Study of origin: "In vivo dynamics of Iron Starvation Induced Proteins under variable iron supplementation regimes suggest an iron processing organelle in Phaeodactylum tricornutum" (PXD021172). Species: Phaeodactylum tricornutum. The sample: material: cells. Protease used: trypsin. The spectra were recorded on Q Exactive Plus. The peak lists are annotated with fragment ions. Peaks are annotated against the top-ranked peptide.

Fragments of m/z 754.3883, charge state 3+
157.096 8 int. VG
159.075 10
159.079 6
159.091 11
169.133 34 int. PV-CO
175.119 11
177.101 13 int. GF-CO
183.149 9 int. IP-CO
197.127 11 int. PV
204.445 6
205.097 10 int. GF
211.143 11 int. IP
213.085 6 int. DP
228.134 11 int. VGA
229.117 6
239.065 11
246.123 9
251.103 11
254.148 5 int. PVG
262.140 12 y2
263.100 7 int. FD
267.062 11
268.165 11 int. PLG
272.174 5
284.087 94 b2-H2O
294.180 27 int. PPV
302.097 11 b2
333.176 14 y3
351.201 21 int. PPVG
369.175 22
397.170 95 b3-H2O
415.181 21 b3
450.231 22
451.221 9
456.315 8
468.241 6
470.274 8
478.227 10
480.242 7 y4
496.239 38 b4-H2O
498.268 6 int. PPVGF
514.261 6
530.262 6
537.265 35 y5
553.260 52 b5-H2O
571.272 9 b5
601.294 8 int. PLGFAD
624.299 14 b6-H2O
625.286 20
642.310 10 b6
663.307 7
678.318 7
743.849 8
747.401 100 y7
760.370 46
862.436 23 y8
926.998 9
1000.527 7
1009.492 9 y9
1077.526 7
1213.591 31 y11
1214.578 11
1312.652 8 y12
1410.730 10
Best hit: ED(cam)LVGAIPPVGFFDPLGFADK, probability 30%; E(cam)DLVGAIPPVGFFDPLGFADK, probability 30%; (cam)-EDLVGAIPPVGFFDPLGFADK, probability 15%
Measured neutral mass: 2260.143 Da